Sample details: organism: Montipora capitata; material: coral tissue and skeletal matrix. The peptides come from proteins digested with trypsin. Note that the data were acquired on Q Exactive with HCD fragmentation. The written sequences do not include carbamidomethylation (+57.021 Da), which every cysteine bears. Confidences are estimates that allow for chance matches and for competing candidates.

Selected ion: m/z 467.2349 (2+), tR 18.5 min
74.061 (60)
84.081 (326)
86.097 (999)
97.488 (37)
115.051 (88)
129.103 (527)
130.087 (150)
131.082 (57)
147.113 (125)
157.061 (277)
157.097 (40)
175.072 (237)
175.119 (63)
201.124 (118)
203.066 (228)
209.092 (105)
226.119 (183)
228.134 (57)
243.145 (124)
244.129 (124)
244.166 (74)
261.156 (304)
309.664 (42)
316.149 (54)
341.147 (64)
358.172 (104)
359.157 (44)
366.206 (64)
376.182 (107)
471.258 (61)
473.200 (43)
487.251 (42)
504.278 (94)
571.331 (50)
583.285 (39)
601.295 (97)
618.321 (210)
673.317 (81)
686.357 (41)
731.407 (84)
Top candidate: SDLNKDNK
Certainty: very high
Modifications: none; Chemical formula: C37H64N12O16; Matched intensity: 76%
Labelled peaks: 86.097 = imm(L/I) | 129.103 = y1-H2O | 84.081 = imm(K-NH3) | 261.156 = y2 | 175.072 = a2 | 203.066 = b2 | 618.321 = y5 | 130.087 = y1-NH3 | 147.113 = y1 | 243.145 = y2-H2O | 244.129 = y2-NH3 | 376.182 = y3 | 358.172 = y3-H2O | 601.295 = y5-NH3 | 504.278 = y4 | 731.407 = y6 | 673.317 = b6 | 366.206 = y6²⁺ | 471.258 = int. DLNK | 228.134 = int. LN | 316.149 = b3 | 359.157 = y3-NH3 | 487.251 = y4-NH3 | 309.664 = y5²⁺